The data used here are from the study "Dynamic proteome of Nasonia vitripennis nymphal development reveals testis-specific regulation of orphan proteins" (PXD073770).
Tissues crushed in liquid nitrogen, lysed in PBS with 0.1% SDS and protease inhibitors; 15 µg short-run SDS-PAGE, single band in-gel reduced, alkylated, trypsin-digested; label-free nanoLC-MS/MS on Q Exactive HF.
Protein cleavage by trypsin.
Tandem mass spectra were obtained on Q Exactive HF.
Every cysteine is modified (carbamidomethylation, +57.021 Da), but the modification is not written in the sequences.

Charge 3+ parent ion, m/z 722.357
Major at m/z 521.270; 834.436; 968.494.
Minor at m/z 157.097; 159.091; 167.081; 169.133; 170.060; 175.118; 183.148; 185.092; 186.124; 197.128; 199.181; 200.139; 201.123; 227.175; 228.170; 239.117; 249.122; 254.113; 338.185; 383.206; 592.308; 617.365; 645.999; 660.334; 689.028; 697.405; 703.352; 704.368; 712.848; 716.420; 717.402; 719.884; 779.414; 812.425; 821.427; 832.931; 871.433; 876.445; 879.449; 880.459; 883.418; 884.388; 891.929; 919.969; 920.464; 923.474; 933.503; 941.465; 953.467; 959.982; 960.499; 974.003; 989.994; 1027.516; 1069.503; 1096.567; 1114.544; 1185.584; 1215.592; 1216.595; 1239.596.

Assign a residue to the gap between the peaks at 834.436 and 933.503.
Difference 99.067, in line with valine (V) (residue mass 99.068).

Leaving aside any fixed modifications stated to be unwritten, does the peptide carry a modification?
No modifications to list.

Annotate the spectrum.
521.270 = y5+; 592.308 = y6+ +A; 834.436 = y8+ +LE; 933.503 = y9+ +V; 1096.567 = y10+ +Y; 891.929 = y16++; 941.465 = y17++ +V; 989.994 = y18++ +P; 660.334 = y18+++; 383.206 = b3+ +WPV; 884.388 = b7+; 1069.503 = b9+ +GK; 871.433 = b15++; 883.418 = y16-NH3++; 159.091 = imm. W

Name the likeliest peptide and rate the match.
WPVEEQDGKYVLEAPGGYK, almost certain, 99%